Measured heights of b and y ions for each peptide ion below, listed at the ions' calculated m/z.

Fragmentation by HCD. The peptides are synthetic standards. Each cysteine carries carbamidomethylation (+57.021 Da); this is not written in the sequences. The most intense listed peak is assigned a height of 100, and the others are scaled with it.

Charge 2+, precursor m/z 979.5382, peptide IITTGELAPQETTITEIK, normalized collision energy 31
m/z=147.113 i=5 assignment=y1
m/z=227.175 i=19 assignment=b2
m/z=260.197 i=6 assignment=y2
m/z=328.223 i=6 assignment=b3
m/z=486.292 i=2 assignment=b5
m/z=490.287 i=13 assignment=y4
m/z=580.314 i=10 assignment=y10++
m/z=603.371 i=7 assignment=y5
m/z=615.335 i=12 assignment=b6
m/z=615.832 i=2 assignment=y11++
m/z=704.419 i=8 assignment=y6
m/z=728.419 i=4 assignment=b7
m/z=799.456 i=2 assignment=b8
m/z=805.467 i=6 assignment=y7
m/z=934.509 i=5 assignment=y8
m/z=1062.568 i=3 assignment=y9
m/z=1159.620 i=100 assignment=y10
m/z=1230.658 i=36 assignment=y11
m/z=1343.742 i=13 assignment=y12
m/z=1472.784 i=4 assignment=y13
m/z=1529.806 i=9 assignment=y14
m/z=1630.853 i=6 assignment=y15
m/z=1731.901 i=3 assignment=y16

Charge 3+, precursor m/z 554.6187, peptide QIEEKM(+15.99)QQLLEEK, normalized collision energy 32
m/z=147.113 i=71 assignment=y1
m/z=242.150 i=17 assignment=b2
m/z=259.645 i=3 assignment=y4++
m/z=276.155 i=97 assignment=y2
m/z=388.186 i=12 assignment=b6++
m/z=405.198 i=50 assignment=y3
m/z=452.216 i=12 assignment=b7++
m/z=516.245 i=4 assignment=b8++
m/z=518.282 i=100 assignment=y4
m/z=581.810 i=43 assignment=y9++
m/z=631.366 i=82 assignment=y5
m/z=646.332 i=31 assignment=y10++
m/z=710.853 i=50 assignment=y11++
m/z=759.425 i=29 assignment=y6
m/z=767.395 i=11 assignment=y12++
m/z=775.365 i=8 assignment=b6
m/z=887.483 i=19 assignment=y7
m/z=903.424 i=4 assignment=b7
m/z=1034.519 i=11 assignment=y8

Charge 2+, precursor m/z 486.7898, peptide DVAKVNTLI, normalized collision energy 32
m/z=132.102 i=79 assignment=y1
m/z=215.103 i=47 assignment=b2
m/z=245.186 i=14 assignment=y2
m/z=286.140 i=11 assignment=b3
m/z=314.177 i=2 assignment=b6++
m/z=364.701 i=7 assignment=b7++
m/z=414.235 i=10 assignment=b4
m/z=513.303 i=29 assignment=b5
m/z=627.346 i=33 assignment=b6
m/z=687.440 i=5 assignment=y6
m/z=728.394 i=100 assignment=b7
m/z=758.477 i=29 assignment=y7
m/z=841.478 i=11 assignment=b8

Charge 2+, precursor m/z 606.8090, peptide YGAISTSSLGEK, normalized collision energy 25
m/z=147.113 i=2 assignment=y1
m/z=221.092 i=36 assignment=b2
m/z=276.155 i=1 assignment=y2
m/z=292.129 i=74 assignment=b3
m/z=333.177 i=5 assignment=y3
m/z=361.190 i=1 assignment=y7++
m/z=404.706 i=1 assignment=y8++
m/z=405.213 i=18 assignment=b4
m/z=446.261 i=2 assignment=y4
m/z=461.248 i=2 assignment=y9++
m/z=492.245 i=4 assignment=b5
m/z=496.767 i=2 assignment=y10++
m/z=525.277 i=1 assignment=y11++
m/z=533.293 i=4 assignment=y5
m/z=593.293 i=1 assignment=b6
m/z=620.325 i=10 assignment=y6
m/z=680.325 i=1 assignment=b7
m/z=721.373 i=20 assignment=y7
m/z=767.357 i=1 assignment=b8
m/z=808.405 i=100 assignment=y8
m/z=880.441 i=1 assignment=b9
m/z=921.489 i=28 assignment=y9
m/z=937.463 i=1 assignment=b10
m/z=992.526 i=11 assignment=y10
m/z=1049.547 i=13 assignment=y11
m/z=1066.505 i=1 assignment=b11